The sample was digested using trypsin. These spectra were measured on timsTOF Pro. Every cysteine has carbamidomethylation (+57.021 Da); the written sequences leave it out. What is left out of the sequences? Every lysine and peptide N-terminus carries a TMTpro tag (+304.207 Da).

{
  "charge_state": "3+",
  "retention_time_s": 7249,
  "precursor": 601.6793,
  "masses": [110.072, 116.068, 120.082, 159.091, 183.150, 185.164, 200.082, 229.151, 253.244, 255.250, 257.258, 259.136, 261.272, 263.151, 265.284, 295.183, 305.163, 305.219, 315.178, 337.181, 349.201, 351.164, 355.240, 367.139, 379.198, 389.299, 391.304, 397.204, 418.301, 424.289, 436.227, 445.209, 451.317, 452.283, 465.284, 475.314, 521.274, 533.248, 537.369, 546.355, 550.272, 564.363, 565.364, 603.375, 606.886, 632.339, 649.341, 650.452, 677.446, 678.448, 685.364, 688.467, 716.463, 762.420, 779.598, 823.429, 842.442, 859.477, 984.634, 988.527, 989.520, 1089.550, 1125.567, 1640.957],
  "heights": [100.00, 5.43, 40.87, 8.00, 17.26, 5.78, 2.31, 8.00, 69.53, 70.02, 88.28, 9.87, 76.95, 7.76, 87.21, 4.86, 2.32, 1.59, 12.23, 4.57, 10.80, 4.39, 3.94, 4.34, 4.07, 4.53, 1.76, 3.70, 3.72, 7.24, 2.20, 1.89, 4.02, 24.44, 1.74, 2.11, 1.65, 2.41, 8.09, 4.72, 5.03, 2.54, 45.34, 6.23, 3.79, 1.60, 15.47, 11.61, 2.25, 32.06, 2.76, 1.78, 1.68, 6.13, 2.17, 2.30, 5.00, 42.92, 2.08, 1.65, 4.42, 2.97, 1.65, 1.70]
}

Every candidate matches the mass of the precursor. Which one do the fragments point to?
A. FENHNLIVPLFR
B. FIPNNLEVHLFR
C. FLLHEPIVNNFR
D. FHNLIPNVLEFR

C fits best. The b and y ions that match come to 1 for A, 2 for B, 10 for C and 2 for D.

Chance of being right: 99%
Annotated peaks:
436.227  y(3)
550.272  y(4)
649.341  y(5)
762.420  y(6)
859.477  y(7)
988.527  y(8)
1125.567  y(9)
452.283  b(1)
565.364  b(2)
678.448  b(3)
305.163  y(2)-NH3
533.248  y(4)-NH3
842.442  y(7)-NH3
424.289  a(1)
537.369  a(2)
650.452  a(3)
685.364  internal PIVNNF
110.072  Imm-H
120.082  Imm-F